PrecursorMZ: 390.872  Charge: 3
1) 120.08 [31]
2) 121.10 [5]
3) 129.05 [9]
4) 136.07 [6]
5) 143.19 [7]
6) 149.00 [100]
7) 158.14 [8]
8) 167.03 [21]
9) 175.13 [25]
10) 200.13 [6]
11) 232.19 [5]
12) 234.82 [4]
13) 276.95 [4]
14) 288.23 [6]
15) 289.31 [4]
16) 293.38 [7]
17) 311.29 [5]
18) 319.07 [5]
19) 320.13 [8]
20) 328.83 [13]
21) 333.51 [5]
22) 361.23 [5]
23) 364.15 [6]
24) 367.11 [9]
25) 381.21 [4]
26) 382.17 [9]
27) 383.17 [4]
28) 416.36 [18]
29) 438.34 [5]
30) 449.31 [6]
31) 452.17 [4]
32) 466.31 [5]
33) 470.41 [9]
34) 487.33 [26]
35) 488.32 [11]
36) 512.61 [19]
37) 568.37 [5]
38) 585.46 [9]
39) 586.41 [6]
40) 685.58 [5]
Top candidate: FAHNDVAQLR
Confidence: almost certain
Next best: none close
Modified residues: none
Monoisotopic mass: 1169.5942 Da
From protein: 8-amino-7-oxononanoate synthase (Mext_0857, A9W106)
Protein positions: 156-165
Species: Methylorubrum extorquens
Neutral mass: 1169.594 Da
Peak labels:
120.08  imm. F
158.14  y1-NH3+
175.13  y1+
288.23  y2+
416.36  y3+
487.33  y4+
488.32  y4+ 13C
512.61  y9++

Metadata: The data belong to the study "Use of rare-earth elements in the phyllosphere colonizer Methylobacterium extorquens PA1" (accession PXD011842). Sample species: Methylorubrum extorquens PA1. Conditions of this sample: strain: PA1; material: bacterial cells. Digestion of the proteins employed trypsin. Spectra were recorded on Orbitrap Fusion using HCD fragmentation. Fragment m/z values are accurate only to about 0.5.